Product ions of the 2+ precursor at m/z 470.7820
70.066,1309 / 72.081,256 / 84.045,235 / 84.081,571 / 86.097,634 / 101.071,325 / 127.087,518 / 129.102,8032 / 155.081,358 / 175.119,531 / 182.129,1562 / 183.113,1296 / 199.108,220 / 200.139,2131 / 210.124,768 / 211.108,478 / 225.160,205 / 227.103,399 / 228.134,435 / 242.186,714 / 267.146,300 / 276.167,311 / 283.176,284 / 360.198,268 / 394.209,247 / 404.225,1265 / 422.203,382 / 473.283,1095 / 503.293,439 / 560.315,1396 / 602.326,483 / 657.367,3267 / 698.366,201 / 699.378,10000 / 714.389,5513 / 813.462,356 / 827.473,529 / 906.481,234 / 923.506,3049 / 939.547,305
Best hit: LKPELGQR (firm)
Modified residues: none
Precursor mass error: -0.8 ppm
Matched intensity: 33%
Bonds covered: 6 of 7
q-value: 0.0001
Organism: Nitrososphaera viennensis
Residues the ladder does not order: G6-Q7
Matched peaks:
175.119	y1 +R
360.198	y3 +GQ
473.283	y4 +L
602.326	y5 +E
699.378	y6 +P
827.473	y7 +K
242.186	b2 +LK
225.160	b2-17
70.066	imm(P)
84.045	imm(E-18)
84.081	imm(K-17)
86.097	imm(L/I)
101.071	imm(Q)

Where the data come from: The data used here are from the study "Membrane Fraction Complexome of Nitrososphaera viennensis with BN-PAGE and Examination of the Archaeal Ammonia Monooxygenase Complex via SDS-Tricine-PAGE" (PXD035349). The sample under study is from Nitrososphaera viennensis EN76. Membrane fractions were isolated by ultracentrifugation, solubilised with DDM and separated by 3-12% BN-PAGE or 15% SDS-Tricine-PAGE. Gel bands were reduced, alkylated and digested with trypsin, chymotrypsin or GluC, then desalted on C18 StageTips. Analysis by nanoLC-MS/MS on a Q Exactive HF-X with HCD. Sample conditions: strain: EN76; material: membrane fraction; medium: freshwater medium with ammonium chloride and pyruvate; setting: continuous bioreactor culture; extract: n-dodecyl-beta-D-maltoside solubilised membrane proteins, gel bands. Enzyme: trypsin. The software merged each recognised isotope cluster into one peak at charge 1.